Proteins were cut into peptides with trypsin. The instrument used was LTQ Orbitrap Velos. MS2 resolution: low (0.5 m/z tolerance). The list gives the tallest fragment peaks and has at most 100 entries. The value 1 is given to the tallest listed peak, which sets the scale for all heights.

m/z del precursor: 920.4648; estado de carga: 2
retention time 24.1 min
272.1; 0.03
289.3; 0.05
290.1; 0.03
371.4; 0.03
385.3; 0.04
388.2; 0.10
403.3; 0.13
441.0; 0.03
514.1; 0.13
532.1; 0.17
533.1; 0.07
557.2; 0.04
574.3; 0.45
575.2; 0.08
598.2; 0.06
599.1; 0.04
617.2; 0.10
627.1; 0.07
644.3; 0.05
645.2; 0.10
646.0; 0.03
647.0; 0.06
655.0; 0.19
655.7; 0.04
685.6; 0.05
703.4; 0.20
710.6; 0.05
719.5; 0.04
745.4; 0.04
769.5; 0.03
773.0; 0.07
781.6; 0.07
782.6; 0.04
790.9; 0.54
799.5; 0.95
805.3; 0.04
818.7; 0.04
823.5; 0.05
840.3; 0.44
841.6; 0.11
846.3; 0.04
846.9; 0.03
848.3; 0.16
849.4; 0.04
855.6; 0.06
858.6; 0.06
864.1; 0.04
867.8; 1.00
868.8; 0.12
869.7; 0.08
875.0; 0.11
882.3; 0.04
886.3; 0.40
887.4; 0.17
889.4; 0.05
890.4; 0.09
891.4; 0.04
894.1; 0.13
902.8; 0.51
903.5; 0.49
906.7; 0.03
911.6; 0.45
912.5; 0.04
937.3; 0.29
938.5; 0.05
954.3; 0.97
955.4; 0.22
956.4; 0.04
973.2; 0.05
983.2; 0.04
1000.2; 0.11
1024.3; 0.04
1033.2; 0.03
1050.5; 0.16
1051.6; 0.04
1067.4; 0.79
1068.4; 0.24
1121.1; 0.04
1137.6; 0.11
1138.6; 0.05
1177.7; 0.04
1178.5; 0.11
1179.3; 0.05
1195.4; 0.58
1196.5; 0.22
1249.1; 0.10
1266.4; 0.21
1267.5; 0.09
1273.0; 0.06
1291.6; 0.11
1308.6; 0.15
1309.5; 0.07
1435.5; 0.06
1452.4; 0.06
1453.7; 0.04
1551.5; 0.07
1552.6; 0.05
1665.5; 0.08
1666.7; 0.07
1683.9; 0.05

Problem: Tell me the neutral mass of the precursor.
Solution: It is 1838.915 Da, since (m/z − 1.00728) × 2 gives that value.

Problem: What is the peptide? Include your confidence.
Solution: {"IEC[+57.0215]EIKINHEGEVNR": 0.90}

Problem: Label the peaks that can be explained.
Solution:
272.1	y2-NH3
388.2	y3
403.3	b3
514.1	b4-H2O
532.1	b4
533.1	b4 isotope
557.2	y5-NH3
574.3	y5
575.2	y5 isotope
598.2	y10 2+
617.2	a5
645.2	b5
646.0	b5 isotope
655.0	y11 2+
703.4	y6
719.5	y12 2+
745.4	a6
799.5	y13 2+
840.3	y7
864.1	y14 2+
886.3	b7
887.4	b7 isotope
911.6	precursor-H2O 2+
937.3	y8-NH3
938.5	y8-NH3 isotope
954.3	y8
955.4	y8 isotope
1050.5	y9-NH3
1051.6	y9-NH3 isotope
1067.4	y9
1068.4	y9 isotope
1137.6	b9
1138.6	b9 isotope
1178.5	y10-NH3
1179.3	y10-NH3 isotope
1195.4	y10
1196.5	y10 isotope
1266.4	b10
1267.5	b10 isotope
1291.6	y11-NH3
1308.6	y11
1309.5	y11 isotope
1435.5	b12-NH3
1452.4	b12
1551.5	b13
1552.6	b13 isotope

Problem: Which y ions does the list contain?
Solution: y3, y5, y6, y7, y8, y9, y10, y11, y12, y13 and y14.

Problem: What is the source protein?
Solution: Histone-binding protein RBBP7 (RBBP7, Q16576), residues 114 to 128.